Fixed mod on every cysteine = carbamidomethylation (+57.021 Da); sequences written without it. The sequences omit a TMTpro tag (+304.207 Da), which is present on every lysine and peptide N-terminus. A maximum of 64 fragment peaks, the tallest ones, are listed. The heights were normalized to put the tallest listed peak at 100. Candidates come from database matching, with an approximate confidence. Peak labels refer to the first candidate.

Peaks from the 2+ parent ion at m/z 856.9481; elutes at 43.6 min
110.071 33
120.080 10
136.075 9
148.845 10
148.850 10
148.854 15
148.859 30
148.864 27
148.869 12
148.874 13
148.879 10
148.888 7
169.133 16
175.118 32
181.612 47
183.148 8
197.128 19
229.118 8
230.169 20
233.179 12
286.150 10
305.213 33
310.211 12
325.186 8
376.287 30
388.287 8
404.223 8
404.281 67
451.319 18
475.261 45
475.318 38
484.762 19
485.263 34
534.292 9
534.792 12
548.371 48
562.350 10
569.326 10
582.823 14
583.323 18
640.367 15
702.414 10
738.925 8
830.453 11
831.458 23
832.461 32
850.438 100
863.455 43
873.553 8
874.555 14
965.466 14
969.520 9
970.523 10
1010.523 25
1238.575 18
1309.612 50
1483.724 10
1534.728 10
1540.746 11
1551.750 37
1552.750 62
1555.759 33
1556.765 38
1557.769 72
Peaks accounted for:
| m/z | ion |
|---|---|
| 175.118 | y1 +R |
| 404.223 | y3 +TQ |
| 475.261 | y4 +A |
| 850.438 | y7 +FVE |
| 965.466 | y8 +D |
| 1238.575 | y10 +SW |
| 1309.612 | y11 +A |
| 404.281 | b1 +V |
| 475.318 | b2 +A |
| 562.350 | b3 +S |
| 863.455 | b5 +WD |
| 1010.523 | b6 +F |
| 286.150 | y2-NH3 |
| 376.287 | a1 |
| 120.080 | immonium F |
| 305.213 | cleaved tag |
Plausible peptides:
1) VASWDFVEATQR, 0.99
PTMs: only the fixed ones
Theoretical neutral mass: 1711.8854 Da
Mass error: -2.2 ppm
Intensity explained: 36%
Backbone bonds with an ion: 9 of 11
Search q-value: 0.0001
Source protein: Mediator of RNA polymerase II transcription subunit 13 (MED13, Q9UHV7)
Position in protein: 410-421
Species: Homo sapiens
Order not fixed by the main ion series: V7-E8, T10-Q11

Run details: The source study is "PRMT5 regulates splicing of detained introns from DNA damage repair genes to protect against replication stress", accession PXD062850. Source organism: Homo sapiens. Protease for the digest: trypsin. The measurements used Orbitrap Eclipse as the mass spectrometer and HCD for fragmentation.